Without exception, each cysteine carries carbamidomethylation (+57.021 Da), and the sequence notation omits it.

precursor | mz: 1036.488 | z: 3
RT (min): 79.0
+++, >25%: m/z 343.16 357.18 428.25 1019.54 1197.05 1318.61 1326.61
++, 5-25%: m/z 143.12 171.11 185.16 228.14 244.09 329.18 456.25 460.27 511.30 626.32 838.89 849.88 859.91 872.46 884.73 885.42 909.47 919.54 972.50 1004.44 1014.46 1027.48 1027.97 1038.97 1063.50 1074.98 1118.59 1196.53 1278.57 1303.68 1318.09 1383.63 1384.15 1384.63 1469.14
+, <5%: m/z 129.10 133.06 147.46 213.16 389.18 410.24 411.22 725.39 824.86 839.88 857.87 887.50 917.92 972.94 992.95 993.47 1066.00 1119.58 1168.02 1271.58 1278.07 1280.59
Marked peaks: 1326.61 y22^2+, 343.16 b4, 428.25 a5, 357.18 int. AGDL, 1019.54 y8, 1197.05 y20^2+ 13C, 171.11 b2, 456.25 b5, 244.09 int. EN, 143.12 a2, 1318.09 y22-17^2+, 1196.53 y20^2+, 872.46 y7, 1118.59 y9, 1074.98 y18^2+, 1469.14 y25^2+, 228.14 b3, 1303.68 y11, 511.30 y4, 626.32 y5, 1168.02 y19^2+, 725.39 y6, 1278.07 y21^2+, 1066.00 y18-18^2+, 129.10 y1-18
Peptide call: VAGDLPYGWEQETDENGQVFFVDHINK
Estimated probability: 0.99
Theoretical neutral mass: 3106.4308 Da | Share of listed intensity explained: 55% | Bonds covered: 15 of 26 | Precursor neutral mass: 3106.442 Da | Residues the ladder does not order: V1-A2, E10-N16, G17-Q18, H24-K27

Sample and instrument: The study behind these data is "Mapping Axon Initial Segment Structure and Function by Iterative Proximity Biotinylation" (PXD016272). The specimen is from Rattus norvegicus. Proteins were digested with trypsin. Fragmentation by HCD.